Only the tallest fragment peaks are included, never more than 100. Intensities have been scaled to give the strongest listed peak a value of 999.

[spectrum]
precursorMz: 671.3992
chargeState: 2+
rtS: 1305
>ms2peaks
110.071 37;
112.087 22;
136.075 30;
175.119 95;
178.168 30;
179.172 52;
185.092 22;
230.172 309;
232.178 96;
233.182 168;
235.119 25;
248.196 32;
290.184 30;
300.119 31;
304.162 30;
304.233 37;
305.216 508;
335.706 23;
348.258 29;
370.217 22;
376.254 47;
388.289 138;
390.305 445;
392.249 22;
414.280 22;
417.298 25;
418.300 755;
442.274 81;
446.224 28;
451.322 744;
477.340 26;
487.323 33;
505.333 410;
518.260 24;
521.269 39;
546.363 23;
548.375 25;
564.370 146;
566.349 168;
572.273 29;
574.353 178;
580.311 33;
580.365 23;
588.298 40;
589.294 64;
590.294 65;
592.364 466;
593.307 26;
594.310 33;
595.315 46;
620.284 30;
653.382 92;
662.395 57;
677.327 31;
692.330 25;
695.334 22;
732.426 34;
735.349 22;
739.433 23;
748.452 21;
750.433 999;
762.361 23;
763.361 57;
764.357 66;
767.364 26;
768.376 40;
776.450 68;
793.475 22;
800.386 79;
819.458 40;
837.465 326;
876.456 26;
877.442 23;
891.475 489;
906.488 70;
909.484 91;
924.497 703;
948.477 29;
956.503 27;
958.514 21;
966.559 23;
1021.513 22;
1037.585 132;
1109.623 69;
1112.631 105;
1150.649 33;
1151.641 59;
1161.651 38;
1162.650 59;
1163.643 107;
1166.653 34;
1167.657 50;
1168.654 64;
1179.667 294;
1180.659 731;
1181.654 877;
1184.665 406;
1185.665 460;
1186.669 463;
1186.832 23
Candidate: (+304.21)-ISSPSDK(+304.21) (almost certain, 99%)
Modified residues: a TMTpro tag on the N-terminus and a TMTpro tag on K7
Formula: C46[13C]14H102N10[15N]4O19
Precursor mass error: +3.1 ppm
Share of listed intensity explained: 51%
Cleavages seen: 6 of 6
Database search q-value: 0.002
From protein: Histone-lysine N-methyltransferase NSD2 (NSD2, O96028)
Organism: Homo sapiens
Peak labels:
185.092: internal SP
300.119: internal PSD
305.216: whole tag
390.305: a1
418.300: b1
451.322: y1
477.340: a2
487.323: b2-H2O
505.333: b2
564.370: a3
566.349: y2
574.353: b3-H2O
592.364: b3
653.382: y3
662.395: parent-H2O++
732.426: y4-H2O
748.452: a5
750.433: y4
776.450: b5
819.458: y5-H2O
837.465: y5
891.475: b6
906.488: y6-H2O
924.497: y6

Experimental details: Sample organism: Homo sapiens. The sample: material: cells. Peptides were generated by digestion with trypsin. Acquired with HCD fragmentation.